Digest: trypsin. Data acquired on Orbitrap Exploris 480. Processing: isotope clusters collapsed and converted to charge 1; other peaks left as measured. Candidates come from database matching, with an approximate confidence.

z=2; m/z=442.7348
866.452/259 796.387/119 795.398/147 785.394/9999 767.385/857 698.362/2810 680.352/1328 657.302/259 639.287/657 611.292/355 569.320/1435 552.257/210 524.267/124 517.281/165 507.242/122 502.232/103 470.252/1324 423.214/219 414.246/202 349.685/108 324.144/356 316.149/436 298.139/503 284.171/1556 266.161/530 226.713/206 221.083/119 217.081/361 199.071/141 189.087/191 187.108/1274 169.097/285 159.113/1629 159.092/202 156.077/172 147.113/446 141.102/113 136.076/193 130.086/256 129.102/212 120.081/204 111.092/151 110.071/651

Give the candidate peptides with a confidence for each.
VSEVWHK
Confidence: 0.99

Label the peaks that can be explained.
147.11 = y1 | 284.17 = y2 | 470.25 = y3 | 569.32 = y4 | 698.36 = y5 | 349.69 = y5²⁺ | 785.39 = y6 | 187.11 = b2 | 316.15 = b3 | 129.10 = y1-H2O | 130.09 = y1-NH3 | 266.16 = y2-H2O | 680.35 = y5-H2O | 767.39 = y6-H2O | 169.10 = b2-H2O | 298.14 = b3-H2O | 159.11 = a2 | 189.09 = internal SE-CO | 199.07 = internal SE-H2O | 217.08 = internal SE | 324.14 = internal WH | 423.21 = internal VWH | 502.23 = internal SEVW | 552.26 = internal EVWH | 110.07 = H immonium | 159.09 = W immonium